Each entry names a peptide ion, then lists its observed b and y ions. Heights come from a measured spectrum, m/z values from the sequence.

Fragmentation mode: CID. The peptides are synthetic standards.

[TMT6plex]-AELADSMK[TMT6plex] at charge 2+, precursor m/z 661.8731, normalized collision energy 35
(594.348, 100) y3
(729.398, 91) b5
(430.250, 33) b2
(780.412, 23) y5
(893.496, 23) y6
(543.334, 22) b3
(614.371, 18) b4
(376.276, 17) y1
(709.375, 17) y4
(1022.539, 13) y7
(301.207, 10) b1
(507.316, 8) y2
(816.430, 8) b6
(947.471, 7) b7

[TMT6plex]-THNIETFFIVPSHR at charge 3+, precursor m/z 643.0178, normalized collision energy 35
(610.319, 100) b8^2
(496.263, 99) y4
(666.861, 65) b9^2
(595.331, 53) y5
(708.415, 48) y6
(463.251, 34) b6^2
(855.484, 34) y7
(536.785, 33) b7^2
(716.395, 21) b10^2
(412.727, 16) b5^2
(291.664, 11) b3^2
(348.206, 11) b4^2
(1002.552, 9) y8
(695.404, 8) b4
(824.446, 8) b5
(468.277, 6) b2
(616.825, 6) y10^2
(1103.600, 6) y9
(552.303, 5) y9^2
(925.494, 5) b6
(1072.562, 5) b7
(399.210, 4) y3
(428.245, 4) y7^2
(582.320, 4) b3
(501.780, 3) y8^2
(1219.631, 3) b8
(1232.642, 3) y10
(248.635, 2) y4^2
(298.169, 2) y5^2
(876.967, 2) b13^2
(354.711, 1) y6^2
(730.388, 1) y12^2
(1332.715, 1) b9

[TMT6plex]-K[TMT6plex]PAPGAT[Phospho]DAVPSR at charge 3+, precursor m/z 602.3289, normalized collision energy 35
(529.309, 100) y5
(638.839, 99) b8^2
(723.892, 99) b10^2
(581.325, 78) b7^2
(378.263, 72) b3^2
(674.357, 69) b9^2
(359.204, 64) y3
(587.428, 64) b1
(644.336, 45) y6
(825.350, 33) y7
(477.208, 32) y9^2
(294.218, 29) b1^2
(458.272, 25) y4
(490.818, 18) b6^2
(525.734, 18) y10^2
(755.518, 16) b3
(455.300, 14) b5^2
(561.253, 14) y11^2
(342.744, 13) b2^2
(1050.462, 11) y10
(684.481, 8) b2
(426.789, 7) b4^2
(953.409, 7) y9
(1121.499, 7) y11
(772.418, 6) b11^2
(175.119, 5) y1
(262.151, 3) y2
(413.179, 3) y7^2
(609.779, 3) y12^2
(229.640, 2) y4^2
(448.697, 2) y8^2
(909.592, 2) b5
(980.629, 2) b6
(1218.551, 2) y12

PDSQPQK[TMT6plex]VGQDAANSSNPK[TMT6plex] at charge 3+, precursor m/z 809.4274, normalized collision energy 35
(1000.052, 100) y15^2
(473.328, 78) y2
(761.435, 41) y5
(977.477, 39) b17^2
(875.478, 30) y6
(776.402, 29) b13^2
(674.403, 24) y4
(1017.553, 23) y8
(705.365, 21) b11^2
(833.423, 20) b14^2
(587.371, 19) y3
(946.516, 17) y7
(555.311, 16) b8^2
(876.939, 16) b15^2
(740.883, 15) b12^2
(376.276, 13) y1
(428.178, 11) b4
(1109.615, 11) b8
(1132.580, 8) y9
(1317.660, 8) y11
(505.777, 7) b7^2
(583.822, 7) b9^2
(647.851, 7) b10^2
(887.497, 7) y13^2
(1010.547, 6) b7
(708.868, 4) y12^2
(951.526, 4) y14^2
(1064.082, 4) y16^2
(1260.638, 4) y10
(300.119, 3) b3
(525.230, 3) b5
(659.333, 3) y11^2
(294.189, 2) y3^2
(566.793, 2) y9^2
(630.823, 2) y10^2
(653.289, 2) b6
(920.455, 2) b16^2
(1107.598, 2) y17^2
(1294.695, 2) b10
(1409.722, 2) b11
(1416.728, 2) y12
(337.705, 1) y4^2
(1166.637, 1) b9
(1551.797, 1) b13

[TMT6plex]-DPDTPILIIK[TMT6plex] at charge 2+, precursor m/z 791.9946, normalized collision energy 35
(557.277, 100) b3
(1026.712, 83) y7
(1238.792, 53) y9
(345.197, 46) b1
(925.665, 35) y6
(489.360, 27) y2
(376.276, 23) y1
(602.444, 18) y3
(1094.630, 18) b8
(658.325, 17) b4
(981.545, 14) b7
(1207.714, 14) b9
(715.528, 12) y4
(868.461, 9) b6
(619.900, 2) y9^2
(828.612, 2) y5
(442.250, 1) b2
(1141.739, 1) y8

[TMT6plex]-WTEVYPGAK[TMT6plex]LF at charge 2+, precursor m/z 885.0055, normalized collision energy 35
(745.408, 100) b4
(861.540, 87) y6
(1024.603, 67) y7
(646.340, 57) b3
(802.466, 50) b10^2
(908.472, 44) b5
(1353.762, 25) y10
(1123.671, 24) y8
(416.250, 16) b1
(1252.714, 12) y9
(517.297, 11) b2
(636.428, 8) y3
(764.487, 8) y5
(707.465, 6) y4
(1133.583, 6) b8
(677.384, 3) y10^2
(1005.524, 2) b6
(1062.546, 2) b7

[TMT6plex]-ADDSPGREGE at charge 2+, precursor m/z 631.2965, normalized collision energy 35
(531.261, 100) b3
(731.332, 93) y7
(416.234, 28) b2
(846.359, 21) y8
(464.738, 12) b7^2
(618.293, 12) b4
(529.259, 8) b8^2
(644.300, 8) y6
(557.770, 7) b9^2
(547.247, 6) y5
(301.207, 4) b1
(772.367, 3) b6
(961.386, 3) y9
(715.346, 1) b5

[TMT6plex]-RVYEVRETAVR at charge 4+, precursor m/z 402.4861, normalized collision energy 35
(415.746, 100) y7^2
(389.226, 80) b4^2
(345.224, 35) y3
(374.868, 29) y9^3
(478.275, 27) b10^3
(480.267, 26) y8^2
(387.891, 22) b7^3
(485.340, 21) b2
(445.252, 17) b9^3
(446.272, 14) y4
(175.119, 13) y1
(561.799, 13) y9^2
(438.761, 10) b5^2
(274.187, 9) y2
(575.315, 9) y5
(193.639, 7) b1^2
(324.705, 7) b3^2
(421.573, 7) b8^3
(667.375, 7) b9^2
(516.811, 5) b6^2
(611.333, 4) y10^2
(631.856, 4) b8^2
(173.116, 2) y3^2
(243.174, 2) b2^2
(366.212, 2) y6^2
(386.271, 2) b1